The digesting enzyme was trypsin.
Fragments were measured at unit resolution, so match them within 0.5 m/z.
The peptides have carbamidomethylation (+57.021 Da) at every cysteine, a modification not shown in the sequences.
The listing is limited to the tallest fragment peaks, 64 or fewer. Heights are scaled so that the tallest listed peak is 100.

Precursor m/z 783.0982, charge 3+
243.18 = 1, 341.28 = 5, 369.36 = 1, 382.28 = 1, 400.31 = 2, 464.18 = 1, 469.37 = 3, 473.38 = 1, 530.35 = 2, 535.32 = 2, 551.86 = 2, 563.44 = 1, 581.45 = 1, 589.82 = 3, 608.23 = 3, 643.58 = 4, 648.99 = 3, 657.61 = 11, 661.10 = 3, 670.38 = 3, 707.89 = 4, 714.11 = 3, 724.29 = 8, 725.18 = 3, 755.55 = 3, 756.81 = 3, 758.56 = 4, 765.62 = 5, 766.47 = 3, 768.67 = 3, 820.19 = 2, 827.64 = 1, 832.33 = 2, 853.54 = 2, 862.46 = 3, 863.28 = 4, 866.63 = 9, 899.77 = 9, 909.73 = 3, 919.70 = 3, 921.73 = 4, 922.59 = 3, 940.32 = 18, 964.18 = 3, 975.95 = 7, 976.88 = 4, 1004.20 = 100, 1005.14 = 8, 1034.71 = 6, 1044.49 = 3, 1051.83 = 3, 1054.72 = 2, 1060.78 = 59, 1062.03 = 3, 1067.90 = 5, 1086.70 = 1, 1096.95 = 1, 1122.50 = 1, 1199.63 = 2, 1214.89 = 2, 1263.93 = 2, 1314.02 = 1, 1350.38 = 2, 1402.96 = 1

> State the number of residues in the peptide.
Number of residues: 20.

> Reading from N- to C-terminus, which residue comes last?
K, lysine.

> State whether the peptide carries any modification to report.
Yes, report a heavy SILAC label on R8 and a heavy SILAC label on K20.

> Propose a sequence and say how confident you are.
NLIGAFYR(+10.01)PTAVIYDLDFLK(+8.01)
Conf.: 0.99
Close rivals: nothing close

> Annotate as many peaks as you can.
| m/z | ion |
|---|---|
| 341.28 | b3 |
| 469.37 | b5 |
| 608.23 | b11++ |
| 643.58 | y5 |
| 657.61 | b12++ |
| 714.11 | b13++ |
| 758.56 | y6 |
| 866.63 | y14++ |
| 909.73 | b16++ |
| 921.73 | y7 |
| 922.59 | y7 iso1 |
| 940.32 | y15++ |
| 975.95 | y16++ |
| 1004.20 | y17++ |
| 1034.71 | y8 |
| 1051.83 | y18-H2O++ |
| 1060.78 | y18++ |
| 1214.89 | b11 |
| 1402.96 | y12 |

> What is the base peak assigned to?
m/z 1004.20: y17++, the last 17 residues (GAFYRPTAVIYDLDFLK), charge 2+.

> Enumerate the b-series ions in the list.
b3, b5, b11, b12, b13 and b16.